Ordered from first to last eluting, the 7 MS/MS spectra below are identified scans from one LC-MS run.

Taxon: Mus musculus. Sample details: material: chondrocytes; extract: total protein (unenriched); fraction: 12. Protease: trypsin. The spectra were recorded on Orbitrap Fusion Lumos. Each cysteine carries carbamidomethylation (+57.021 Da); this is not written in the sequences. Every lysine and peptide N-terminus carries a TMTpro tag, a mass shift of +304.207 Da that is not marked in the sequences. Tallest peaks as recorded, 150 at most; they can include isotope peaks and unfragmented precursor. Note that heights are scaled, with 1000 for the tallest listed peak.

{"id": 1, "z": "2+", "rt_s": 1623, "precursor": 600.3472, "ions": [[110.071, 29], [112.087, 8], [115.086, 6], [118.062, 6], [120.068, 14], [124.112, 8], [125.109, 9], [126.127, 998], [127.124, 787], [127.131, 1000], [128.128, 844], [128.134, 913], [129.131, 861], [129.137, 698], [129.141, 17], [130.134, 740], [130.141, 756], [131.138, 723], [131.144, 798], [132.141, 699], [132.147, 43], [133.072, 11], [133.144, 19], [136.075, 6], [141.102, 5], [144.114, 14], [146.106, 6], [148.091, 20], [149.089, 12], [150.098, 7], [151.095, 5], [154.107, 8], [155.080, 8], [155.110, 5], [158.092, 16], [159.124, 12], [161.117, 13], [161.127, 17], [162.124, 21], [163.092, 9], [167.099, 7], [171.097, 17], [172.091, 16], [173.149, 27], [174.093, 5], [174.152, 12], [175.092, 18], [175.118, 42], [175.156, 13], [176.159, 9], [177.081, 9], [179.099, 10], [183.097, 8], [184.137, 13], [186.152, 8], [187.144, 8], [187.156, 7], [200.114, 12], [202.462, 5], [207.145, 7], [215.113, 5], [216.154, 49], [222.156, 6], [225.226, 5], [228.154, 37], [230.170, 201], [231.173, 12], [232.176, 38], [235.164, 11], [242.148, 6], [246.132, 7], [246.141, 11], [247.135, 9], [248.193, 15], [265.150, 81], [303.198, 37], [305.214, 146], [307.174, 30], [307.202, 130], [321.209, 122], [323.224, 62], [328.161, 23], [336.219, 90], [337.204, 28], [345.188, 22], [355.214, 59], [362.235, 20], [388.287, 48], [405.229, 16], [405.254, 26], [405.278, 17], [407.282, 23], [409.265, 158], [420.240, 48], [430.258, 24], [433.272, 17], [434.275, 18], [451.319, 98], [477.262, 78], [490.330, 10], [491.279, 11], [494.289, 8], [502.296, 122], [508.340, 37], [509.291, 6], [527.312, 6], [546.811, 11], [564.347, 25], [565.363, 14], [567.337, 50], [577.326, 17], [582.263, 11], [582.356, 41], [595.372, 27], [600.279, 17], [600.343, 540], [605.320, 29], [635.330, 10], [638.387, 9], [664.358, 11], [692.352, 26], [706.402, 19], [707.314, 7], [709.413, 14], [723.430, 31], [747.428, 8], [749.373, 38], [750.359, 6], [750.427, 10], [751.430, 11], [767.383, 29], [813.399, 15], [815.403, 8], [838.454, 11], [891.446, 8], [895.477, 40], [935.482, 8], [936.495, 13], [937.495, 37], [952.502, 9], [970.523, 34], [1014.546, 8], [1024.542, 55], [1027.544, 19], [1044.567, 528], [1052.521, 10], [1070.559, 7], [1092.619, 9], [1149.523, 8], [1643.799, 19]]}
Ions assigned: 451.319: y1 +K | 508.340: y2 +G | 565.363: y3 +G | 723.430: y5 +GT | 838.454: y6 +D | 362.235: b1 +G | 477.262: b2 +D | 635.330: b4 +GT | 692.352: b5 +G | 749.373: b6 +G | 490.330: y2-H2O | 706.402: y5-NH3 | 664.358: a5 | 600.343: precursor 2+ | 305.214: cleaved tag | 126.127: tag reporter | 127.124: tag reporter | 127.131: tag reporter | 128.128: tag reporter | 128.134: tag reporter | 129.131: tag reporter | 129.137: tag reporter | 129.141: tag reporter | 130.134: tag reporter | 130.141: tag reporter | 131.138: tag reporter | 131.144: tag reporter | 132.141: tag reporter | 132.147: tag reporter | 133.144: tag reporter
Possible identities: {"GDGTGGK": "90%"}
Formula: C38[13C]14H88N10[15N]4O17 | Precursor mass error: -0.4 ppm | Share of listed intensity explained: 77% | Precursor neutral mass: 1198.680 Da | Order taken from the database: G3-T4

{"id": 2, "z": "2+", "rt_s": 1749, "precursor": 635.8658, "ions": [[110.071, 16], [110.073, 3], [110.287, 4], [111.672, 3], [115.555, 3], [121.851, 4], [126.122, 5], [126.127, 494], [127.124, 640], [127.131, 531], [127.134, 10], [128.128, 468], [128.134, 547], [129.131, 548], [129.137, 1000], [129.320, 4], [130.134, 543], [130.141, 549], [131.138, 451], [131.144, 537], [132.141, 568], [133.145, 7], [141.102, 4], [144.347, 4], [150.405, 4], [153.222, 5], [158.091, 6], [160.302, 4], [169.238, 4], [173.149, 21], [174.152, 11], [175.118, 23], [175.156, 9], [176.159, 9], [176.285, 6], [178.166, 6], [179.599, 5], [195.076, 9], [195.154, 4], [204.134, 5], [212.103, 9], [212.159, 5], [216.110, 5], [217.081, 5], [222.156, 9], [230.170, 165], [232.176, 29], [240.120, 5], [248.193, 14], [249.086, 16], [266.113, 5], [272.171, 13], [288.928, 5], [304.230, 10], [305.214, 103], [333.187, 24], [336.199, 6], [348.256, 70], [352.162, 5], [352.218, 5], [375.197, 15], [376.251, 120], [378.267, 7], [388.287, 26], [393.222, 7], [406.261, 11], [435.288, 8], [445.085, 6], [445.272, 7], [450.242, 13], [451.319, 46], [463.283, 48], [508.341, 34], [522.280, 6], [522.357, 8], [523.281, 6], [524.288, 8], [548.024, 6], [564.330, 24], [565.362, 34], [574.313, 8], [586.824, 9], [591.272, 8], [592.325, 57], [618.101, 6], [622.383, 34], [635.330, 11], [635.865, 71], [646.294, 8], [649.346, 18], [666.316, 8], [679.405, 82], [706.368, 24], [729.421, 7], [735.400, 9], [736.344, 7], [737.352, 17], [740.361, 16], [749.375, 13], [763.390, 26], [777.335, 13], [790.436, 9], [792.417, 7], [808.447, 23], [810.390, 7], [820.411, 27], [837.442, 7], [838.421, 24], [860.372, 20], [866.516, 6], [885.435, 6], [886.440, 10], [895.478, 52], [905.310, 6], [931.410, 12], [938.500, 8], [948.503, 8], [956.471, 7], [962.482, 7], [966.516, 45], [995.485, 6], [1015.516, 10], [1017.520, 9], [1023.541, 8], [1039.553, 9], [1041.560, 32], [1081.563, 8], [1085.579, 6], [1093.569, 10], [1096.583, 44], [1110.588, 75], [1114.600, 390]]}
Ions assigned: 451.319: y1 +K | 508.341: y2 +G | 565.362: y3 +G | 622.383: y4 +G | 679.405: y5 +G | 808.447: y6 +E | 895.478: y7 +S | 376.251: b1 +A | 463.283: b2 +S | 592.325: b3 +E | 649.346: b4 +G | 706.368: b5 +G | 763.390: b6 +G | 820.411: b7 +G | 790.436: y6-H2O | 445.272: b2-H2O | 574.313: b3-H2O | 348.256: a1 | 435.288: a2 | 564.330: a3 | 792.417: a7 | 635.865: precursor 2+ | 305.214: cleaved tag | 126.122: tag reporter | 126.127: tag reporter | 127.124: tag reporter | 127.131: tag reporter | 127.134: tag reporter | 128.128: tag reporter | 128.134: tag reporter | 129.131: tag reporter | 129.137: tag reporter | 130.134: tag reporter | 130.141: tag reporter | 131.138: tag reporter | 131.144: tag reporter | 132.141: tag reporter | 133.145: tag reporter
Possible identities: {"ASEGGGGK": "99%"}
Formula: C41[13C]14H93N11[15N]4O18 | Precursor mass error: -0.3 ppm | Share of listed intensity explained: 84% | Precursor neutral mass: 1269.717 Da | Order taken from the database: none

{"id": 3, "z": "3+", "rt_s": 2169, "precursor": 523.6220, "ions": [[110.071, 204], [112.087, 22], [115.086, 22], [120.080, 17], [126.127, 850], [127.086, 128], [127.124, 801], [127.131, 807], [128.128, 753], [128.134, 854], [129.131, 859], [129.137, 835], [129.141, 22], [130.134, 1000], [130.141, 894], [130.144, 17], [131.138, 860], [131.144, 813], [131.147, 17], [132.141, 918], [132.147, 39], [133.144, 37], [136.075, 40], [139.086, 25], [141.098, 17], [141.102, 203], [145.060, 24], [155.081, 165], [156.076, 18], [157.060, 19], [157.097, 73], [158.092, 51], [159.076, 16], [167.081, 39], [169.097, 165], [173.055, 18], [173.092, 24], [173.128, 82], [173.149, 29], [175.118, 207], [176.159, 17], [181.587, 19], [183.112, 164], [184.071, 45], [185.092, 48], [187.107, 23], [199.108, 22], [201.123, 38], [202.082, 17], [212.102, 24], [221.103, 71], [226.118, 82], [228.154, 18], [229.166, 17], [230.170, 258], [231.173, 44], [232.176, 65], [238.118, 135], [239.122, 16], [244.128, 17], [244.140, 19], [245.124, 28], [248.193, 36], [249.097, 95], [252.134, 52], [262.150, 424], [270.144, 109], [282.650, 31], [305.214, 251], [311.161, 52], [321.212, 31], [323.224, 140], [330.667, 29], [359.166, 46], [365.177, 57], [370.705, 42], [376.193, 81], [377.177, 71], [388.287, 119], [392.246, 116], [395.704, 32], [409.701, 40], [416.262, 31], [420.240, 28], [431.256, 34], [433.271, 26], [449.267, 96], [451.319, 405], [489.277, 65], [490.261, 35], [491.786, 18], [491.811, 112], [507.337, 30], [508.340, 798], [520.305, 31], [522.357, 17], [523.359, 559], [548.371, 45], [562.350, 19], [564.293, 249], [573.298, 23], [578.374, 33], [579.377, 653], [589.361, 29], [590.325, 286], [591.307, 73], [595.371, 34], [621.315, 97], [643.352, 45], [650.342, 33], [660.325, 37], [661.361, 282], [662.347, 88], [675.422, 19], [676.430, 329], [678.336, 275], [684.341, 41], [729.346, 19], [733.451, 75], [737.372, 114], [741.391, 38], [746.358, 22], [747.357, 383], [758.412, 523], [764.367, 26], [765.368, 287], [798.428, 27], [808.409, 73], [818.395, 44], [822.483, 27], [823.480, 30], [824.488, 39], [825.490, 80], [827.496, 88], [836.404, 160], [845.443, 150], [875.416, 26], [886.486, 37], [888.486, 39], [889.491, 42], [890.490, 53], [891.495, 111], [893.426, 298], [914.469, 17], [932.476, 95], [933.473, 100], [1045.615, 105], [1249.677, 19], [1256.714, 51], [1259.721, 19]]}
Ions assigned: 451.319: y1 +K | 508.340: y2 +G | 579.377: y3 +A | 676.430: y4 +P | 733.451: y5 +G | 392.246: b1 +S | 449.267: b2 +G | 564.293: b3 +D | 621.315: b4 +G | 678.336: b5 +G | 765.368: b6 +S | 836.404: b7 +A | 893.426: b8 +G | 562.350: y3-NH3 | 431.256: b2-H2O | 660.325: b5-H2O | 747.357: b6-H2O | 818.395: b7-H2O | 875.416: b8-H2O | 650.342: a5 | 737.372: a6 | 808.409: a7 | 184.071: internal-GGS-H2O | 202.082: internal-GGS | 226.118: internal-AGP | 305.214: cleaved tag | 126.127: tag reporter | 127.124: tag reporter | 127.131: tag reporter | 128.128: tag reporter | 128.134: tag reporter | 129.131: tag reporter | 129.137: tag reporter | 129.141: tag reporter | 130.134: tag reporter | 130.141: tag reporter | 130.144: tag reporter | 131.138: tag reporter | 131.144: tag reporter | 131.147: tag reporter | 132.141: tag reporter | 132.147: tag reporter | 133.144: tag reporter
Possible identities: {"SGDGGSAGPAGK": "99%"}
Formula: C53[13C]14H111N15[15N]4O23 | Precursor mass error: -0.6 ppm | Share of listed intensity explained: 66% | Species: Mus musculus | Precursor neutral mass: 1567.844 Da | Order taken from the database: none

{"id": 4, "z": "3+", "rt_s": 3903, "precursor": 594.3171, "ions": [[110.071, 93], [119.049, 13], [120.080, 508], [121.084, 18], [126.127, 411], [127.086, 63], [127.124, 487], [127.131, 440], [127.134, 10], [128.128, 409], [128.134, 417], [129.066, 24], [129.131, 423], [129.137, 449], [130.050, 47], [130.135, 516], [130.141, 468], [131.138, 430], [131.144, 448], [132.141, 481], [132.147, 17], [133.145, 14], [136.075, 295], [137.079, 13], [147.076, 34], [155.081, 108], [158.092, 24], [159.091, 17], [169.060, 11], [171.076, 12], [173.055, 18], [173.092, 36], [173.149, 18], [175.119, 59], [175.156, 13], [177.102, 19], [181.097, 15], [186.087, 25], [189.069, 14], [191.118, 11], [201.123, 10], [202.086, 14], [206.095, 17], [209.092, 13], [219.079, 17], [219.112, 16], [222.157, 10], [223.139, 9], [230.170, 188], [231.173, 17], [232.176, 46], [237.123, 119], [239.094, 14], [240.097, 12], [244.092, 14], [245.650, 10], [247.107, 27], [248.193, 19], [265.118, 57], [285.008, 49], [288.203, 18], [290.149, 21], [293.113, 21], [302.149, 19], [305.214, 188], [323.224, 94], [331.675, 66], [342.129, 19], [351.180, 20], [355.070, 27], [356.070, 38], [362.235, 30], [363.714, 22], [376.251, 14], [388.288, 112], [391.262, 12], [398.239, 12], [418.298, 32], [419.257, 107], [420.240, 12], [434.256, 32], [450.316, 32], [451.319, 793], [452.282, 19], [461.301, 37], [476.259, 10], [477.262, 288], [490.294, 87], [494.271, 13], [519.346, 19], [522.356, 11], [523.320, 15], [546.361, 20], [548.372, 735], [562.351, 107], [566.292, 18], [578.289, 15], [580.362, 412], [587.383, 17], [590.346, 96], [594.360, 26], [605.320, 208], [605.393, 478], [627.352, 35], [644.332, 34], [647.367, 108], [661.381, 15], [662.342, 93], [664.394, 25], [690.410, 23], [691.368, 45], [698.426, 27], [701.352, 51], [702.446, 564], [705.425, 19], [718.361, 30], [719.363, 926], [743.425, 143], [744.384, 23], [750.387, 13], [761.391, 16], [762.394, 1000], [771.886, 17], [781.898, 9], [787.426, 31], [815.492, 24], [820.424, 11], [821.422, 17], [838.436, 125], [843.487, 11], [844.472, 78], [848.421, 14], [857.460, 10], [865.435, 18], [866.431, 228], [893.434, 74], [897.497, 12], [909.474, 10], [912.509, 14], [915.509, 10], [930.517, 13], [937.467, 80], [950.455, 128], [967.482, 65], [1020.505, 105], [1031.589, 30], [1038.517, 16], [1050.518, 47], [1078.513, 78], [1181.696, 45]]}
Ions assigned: 451.319: y1 +K | 580.362: y2 +E | 743.425: y3 +Y | 844.472: y4 +T | 915.509: y5 +A | 419.257: b1 +N | 490.294: b2 +A | 605.320: b3 +D | 662.342: b4 +G | 719.363: b5 +G | 866.431: b6 +F | 937.467: b7 +A | 1038.517: b8 +T | 562.351: y2-H2O | 897.497: y5-H2O | 644.332: b4-H2O | 701.352: b5-H2O | 848.421: b6-H2O | 1020.505: b8-H2O | 391.262: a1 | 691.368: a5 | 838.436: a6 | 909.474: a7 | 155.081: internal-AT-H2O | 173.055: internal-DG | 173.092: internal-AT | 191.118: internal-FA-CO | 219.112: internal-FA | 237.123: internal-TY-CO | 244.092: internal-ADG | 247.107: internal-TY-H2O | 265.118: internal-TY | 293.113: internal-YE | 120.080: F immonium | 136.075: Y immonium | 305.214: cleaved tag | 126.127: tag reporter | 127.124: tag reporter | 127.131: tag reporter | 127.134: tag reporter | 128.128: tag reporter | 128.134: tag reporter | 129.131: tag reporter | 129.137: tag reporter | 130.135: tag reporter | 130.141: tag reporter | 131.138: tag reporter | 131.144: tag reporter | 132.141: tag reporter | 132.147: tag reporter | 133.145: tag reporter | 121.084: F immonium iso1 | 137.079: Y immonium iso1
Possible identities: {"NADGGFATYEK": "99%"}
Formula: C67[13C]14H123N15[15N]4O25 | Precursor mass error: +0.3 ppm | Share of listed intensity explained: 64% | Species: Mus musculus | Precursor neutral mass: 1779.929 Da | Order taken from the database: none
Further peaks fit a co-eluting peptide: GDLGDMGQPGPK [z=3] - 477.262: b2 | 548.372: y2 | 590.346: b3 | 605.393: y3 | 647.367: b4 | 702.446: y4 | 762.394: b5 | 893.434: b6 | 950.455: b7 | 1078.513: b8

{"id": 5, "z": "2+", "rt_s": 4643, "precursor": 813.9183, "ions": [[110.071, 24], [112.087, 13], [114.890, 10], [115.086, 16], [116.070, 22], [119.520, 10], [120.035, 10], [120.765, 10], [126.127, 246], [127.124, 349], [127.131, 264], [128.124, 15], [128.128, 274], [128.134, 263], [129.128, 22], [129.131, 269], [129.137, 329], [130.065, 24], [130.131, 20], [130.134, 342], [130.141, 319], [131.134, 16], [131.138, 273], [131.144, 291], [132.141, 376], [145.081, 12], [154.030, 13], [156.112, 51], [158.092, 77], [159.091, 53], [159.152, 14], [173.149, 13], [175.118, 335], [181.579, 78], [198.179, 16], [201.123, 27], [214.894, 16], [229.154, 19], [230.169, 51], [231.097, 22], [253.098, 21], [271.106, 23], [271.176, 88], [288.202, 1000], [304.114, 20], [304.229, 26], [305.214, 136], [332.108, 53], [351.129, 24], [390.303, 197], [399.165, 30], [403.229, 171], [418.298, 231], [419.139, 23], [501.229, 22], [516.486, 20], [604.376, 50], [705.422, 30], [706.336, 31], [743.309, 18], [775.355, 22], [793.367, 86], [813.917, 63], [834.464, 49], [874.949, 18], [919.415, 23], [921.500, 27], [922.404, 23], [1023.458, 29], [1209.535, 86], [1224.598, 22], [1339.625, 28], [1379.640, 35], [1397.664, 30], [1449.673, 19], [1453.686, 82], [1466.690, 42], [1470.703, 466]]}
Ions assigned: 175.118: y1 +R | 288.202: y2 +L | 403.229: y3 +D | 706.336: y6 +STD | 793.367: y7 +S | 922.404: y8 +E | 1023.458: y9 +T | 1209.535: y10 +W | 418.298: b1 +I | 604.376: b2 +W | 705.422: b3 +T | 834.464: b4 +E | 921.500: b5 +S | 1224.598: b8 +STD | 1339.625: b9 +D | 158.092: y1-NH3 | 271.176: y2-NH3 | 501.229: y4-NH3 | 775.355: y7-H2O | 390.303: a1 | 813.917: precursor 2+ | 231.097: internal-TE | 304.114: internal-ESS | 332.108: internal-TDD | 419.139: internal-STDD | 112.087: R-NH3 immonium | 159.091: W immonium | 305.214: cleaved tag | 126.127: tag reporter | 127.124: tag reporter | 127.131: tag reporter | 128.124: tag reporter | 128.128: tag reporter | 128.134: tag reporter | 129.128: tag reporter | 129.131: tag reporter | 129.137: tag reporter | 130.131: tag reporter | 130.134: tag reporter | 130.141: tag reporter | 131.134: tag reporter | 131.138: tag reporter | 131.144: tag reporter | 132.141: tag reporter
Possible identities: {"IWTESSTDDLR": "99%"}
Formula: C64[13C]7H112N16[15N]2O25 | Precursor mass error: -0.1 ppm | Share of listed intensity explained: 83% | Species: Mus musculus | Precursor neutral mass: 1625.822 Da | Order taken from the database: S6-D8

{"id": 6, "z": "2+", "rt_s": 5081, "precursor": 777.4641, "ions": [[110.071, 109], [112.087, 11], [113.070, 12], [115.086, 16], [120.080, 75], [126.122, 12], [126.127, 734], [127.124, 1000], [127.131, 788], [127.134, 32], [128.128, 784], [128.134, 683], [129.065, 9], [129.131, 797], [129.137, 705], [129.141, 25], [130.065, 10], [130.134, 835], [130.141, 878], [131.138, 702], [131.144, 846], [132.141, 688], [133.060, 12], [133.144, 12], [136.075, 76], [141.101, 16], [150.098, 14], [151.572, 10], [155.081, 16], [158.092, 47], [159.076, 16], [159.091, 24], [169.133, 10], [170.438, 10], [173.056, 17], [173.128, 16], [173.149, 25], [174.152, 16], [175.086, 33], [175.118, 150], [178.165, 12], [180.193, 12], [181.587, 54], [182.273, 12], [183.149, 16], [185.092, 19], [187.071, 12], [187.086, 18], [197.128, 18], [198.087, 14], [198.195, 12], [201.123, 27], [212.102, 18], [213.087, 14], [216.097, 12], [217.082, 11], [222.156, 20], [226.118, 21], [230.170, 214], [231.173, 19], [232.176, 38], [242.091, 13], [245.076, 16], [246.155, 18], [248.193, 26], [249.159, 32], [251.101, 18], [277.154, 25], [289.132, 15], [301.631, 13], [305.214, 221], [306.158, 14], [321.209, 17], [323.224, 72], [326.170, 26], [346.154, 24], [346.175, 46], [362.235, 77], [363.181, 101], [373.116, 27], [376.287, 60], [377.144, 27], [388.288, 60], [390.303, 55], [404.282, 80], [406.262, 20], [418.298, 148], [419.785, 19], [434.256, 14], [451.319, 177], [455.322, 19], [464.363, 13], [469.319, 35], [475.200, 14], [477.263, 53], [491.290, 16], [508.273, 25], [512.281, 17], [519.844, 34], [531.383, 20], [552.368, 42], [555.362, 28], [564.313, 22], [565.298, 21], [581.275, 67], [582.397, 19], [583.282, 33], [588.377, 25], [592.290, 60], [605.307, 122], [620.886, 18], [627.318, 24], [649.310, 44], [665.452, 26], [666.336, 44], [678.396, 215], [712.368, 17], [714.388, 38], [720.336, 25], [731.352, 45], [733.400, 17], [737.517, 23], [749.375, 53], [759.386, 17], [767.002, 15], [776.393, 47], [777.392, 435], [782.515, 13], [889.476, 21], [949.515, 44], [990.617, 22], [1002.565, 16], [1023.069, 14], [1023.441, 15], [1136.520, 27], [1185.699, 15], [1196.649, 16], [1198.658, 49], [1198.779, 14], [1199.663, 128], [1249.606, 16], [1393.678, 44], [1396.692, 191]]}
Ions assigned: 451.319: y1 +K | 552.368: y2 +T | 665.452: y3 +L | 990.617: y6 +PDL | 404.282: b1 +V | 564.313: b2 +C | 889.476: b5 +PDL | 1002.565: b6 +L | 376.287: a1 | 305.214: cleaved tag | 126.122: tag reporter | 126.127: tag reporter | 127.124: tag reporter | 127.131: tag reporter | 127.134: tag reporter | 128.128: tag reporter | 128.134: tag reporter | 129.131: tag reporter | 129.137: tag reporter | 129.141: tag reporter | 130.134: tag reporter | 130.141: tag reporter | 131.138: tag reporter | 131.144: tag reporter | 132.141: tag reporter | 133.144: tag reporter
Possible identities: {"VCPDLLTK": "90%"}
Formula: C57[13C]14H122N12[15N]4O19S | Precursor mass error: -0.5 ppm | Share of listed intensity explained: 69% | Species: Mus musculus | Precursor neutral mass: 1552.914 Da | Order taken from the database: P3-L5
Further peaks fit a co-eluting peptide: LLSSEDIEGMR [z=2] - 175.118: y1 | 306.158: y2 | 363.181: y3 | 531.383: b2 | 605.307: y5 | 720.336: y6 | 949.515: b6 | 1023.441: y9 | 1136.520: y10

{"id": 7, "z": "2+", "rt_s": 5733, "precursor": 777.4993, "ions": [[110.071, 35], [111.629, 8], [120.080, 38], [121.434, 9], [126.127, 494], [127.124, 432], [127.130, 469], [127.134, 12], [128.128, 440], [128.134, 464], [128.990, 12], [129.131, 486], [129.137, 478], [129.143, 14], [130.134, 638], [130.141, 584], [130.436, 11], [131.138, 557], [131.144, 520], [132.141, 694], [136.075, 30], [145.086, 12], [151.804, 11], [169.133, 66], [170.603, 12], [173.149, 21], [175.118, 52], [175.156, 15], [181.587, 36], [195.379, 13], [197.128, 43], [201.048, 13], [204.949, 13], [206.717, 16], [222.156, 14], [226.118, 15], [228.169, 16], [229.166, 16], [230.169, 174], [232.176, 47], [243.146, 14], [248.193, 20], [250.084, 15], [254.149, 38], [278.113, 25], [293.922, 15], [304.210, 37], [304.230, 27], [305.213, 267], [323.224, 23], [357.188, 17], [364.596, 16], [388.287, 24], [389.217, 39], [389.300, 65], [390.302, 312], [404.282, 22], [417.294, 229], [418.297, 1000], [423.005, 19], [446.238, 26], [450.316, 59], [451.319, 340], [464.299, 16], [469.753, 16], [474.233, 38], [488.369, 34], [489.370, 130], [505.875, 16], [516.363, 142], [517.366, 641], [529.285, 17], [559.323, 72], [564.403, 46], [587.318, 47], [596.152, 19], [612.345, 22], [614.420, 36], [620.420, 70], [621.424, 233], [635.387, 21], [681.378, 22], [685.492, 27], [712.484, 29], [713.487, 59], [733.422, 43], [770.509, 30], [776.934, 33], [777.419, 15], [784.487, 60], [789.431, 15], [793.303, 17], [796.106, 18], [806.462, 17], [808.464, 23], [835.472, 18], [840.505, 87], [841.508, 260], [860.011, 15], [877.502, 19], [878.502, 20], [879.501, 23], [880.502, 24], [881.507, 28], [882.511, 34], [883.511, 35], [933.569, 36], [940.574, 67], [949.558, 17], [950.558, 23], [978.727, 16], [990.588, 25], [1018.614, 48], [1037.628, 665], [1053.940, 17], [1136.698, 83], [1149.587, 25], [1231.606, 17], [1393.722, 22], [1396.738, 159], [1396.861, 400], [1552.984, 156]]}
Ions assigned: 451.319: y1 +K | 564.403: y2 +I | 621.424: y3 +G | 784.487: y4 +Y | 841.508: y5 +G | 940.574: y6 +V | 1037.628: y7 +P | 1136.698: y8 +V | 418.297: b1 +L | 517.366: b2 +V | 614.420: b3 +P | 713.487: b4 +V | 770.509: b5 +G | 933.569: b6 +Y | 990.588: b7 +G | 390.302: a1 | 489.370: a2 | 685.492: a4 | 169.133: internal-VP-CO | 197.128: internal-VP | 254.149: internal-PVG | 278.113: internal-GYG | 474.233: internal-PVGYG | 587.318: internal-PVGYGI | 136.075: Y immonium | 305.213: cleaved tag | 126.127: tag reporter | 127.124: tag reporter | 127.130: tag reporter | 127.134: tag reporter | 128.128: tag reporter | 128.134: tag reporter | 129.131: tag reporter | 129.137: tag reporter | 129.143: tag reporter | 130.134: tag reporter | 130.141: tag reporter | 131.138: tag reporter | 131.144: tag reporter | 132.141: tag reporter
Possible identities: {"LVPVGYGIK": "99%"}
Formula: C62[13C]14H126N12[15N]4O17 | Precursor mass error: +0.2 ppm | Share of listed intensity explained: 78% | Precursor neutral mass: 1552.984 Da | Order taken from the database: none